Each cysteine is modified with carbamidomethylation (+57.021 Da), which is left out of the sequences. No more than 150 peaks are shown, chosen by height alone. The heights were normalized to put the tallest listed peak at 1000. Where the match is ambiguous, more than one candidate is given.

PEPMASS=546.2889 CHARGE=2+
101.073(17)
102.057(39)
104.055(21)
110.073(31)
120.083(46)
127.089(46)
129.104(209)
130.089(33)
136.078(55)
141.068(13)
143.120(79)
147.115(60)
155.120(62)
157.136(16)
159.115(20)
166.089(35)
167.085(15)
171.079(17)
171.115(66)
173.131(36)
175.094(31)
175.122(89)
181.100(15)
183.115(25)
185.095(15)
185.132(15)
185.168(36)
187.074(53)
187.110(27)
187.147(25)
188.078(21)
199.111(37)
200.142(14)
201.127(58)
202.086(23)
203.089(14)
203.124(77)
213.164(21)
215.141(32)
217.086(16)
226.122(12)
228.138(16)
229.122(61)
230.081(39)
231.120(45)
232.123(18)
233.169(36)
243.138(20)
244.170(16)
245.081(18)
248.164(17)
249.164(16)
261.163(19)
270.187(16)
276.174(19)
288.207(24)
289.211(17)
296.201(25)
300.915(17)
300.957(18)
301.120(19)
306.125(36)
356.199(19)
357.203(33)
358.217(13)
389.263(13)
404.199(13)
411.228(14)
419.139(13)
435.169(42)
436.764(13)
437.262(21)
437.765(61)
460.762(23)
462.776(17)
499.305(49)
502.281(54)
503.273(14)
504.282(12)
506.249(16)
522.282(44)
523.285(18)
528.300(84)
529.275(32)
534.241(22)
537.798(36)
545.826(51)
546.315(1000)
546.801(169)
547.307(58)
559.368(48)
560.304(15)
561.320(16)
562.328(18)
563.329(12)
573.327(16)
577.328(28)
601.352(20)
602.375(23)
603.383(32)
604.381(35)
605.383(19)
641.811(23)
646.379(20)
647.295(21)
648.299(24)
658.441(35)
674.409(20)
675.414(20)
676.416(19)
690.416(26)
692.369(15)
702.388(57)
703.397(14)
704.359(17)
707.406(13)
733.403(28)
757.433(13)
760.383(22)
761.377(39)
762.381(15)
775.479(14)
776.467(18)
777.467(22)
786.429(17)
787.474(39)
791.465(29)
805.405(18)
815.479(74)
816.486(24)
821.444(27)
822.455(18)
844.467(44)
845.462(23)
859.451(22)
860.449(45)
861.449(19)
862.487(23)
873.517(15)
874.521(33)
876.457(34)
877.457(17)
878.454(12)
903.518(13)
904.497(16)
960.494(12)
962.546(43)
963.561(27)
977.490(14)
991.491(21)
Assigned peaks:
- 102.057: imm E
- 129.104: y1-18
- 130.089: y1-17
- 147.115: y1
- 202.086: a2
- 230.081: b2
- 248.164: y2
- 301.120: b3
- 560.304: y5-17
- 577.328: y5
- 690.416: y6
- 791.465: y7
- 960.494: y9-17
Putative IDs:
#1 NDATISLETK | high
PTMs: none
Formula: C45H78N12O19
Theoretical neutral mass: 1090.5506 Da
Precursor error: +11.6 ppm
Share of listed intensity explained: 10%
Cleavages seen: 6 of 9
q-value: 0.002
Neutral mass: 1090.563 Da
Residues the ladder does not order: N1-D2, S6-E8

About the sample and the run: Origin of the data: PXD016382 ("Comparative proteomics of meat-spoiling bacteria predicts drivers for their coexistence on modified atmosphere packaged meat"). Sample conditions: material: bacterial cells; medium: meat simulation medium; time: exponential growth phase. Digestion enzyme: trypsin. The instrument in this experiment was Q Exactive HF-X; ions were fragmented by HCD.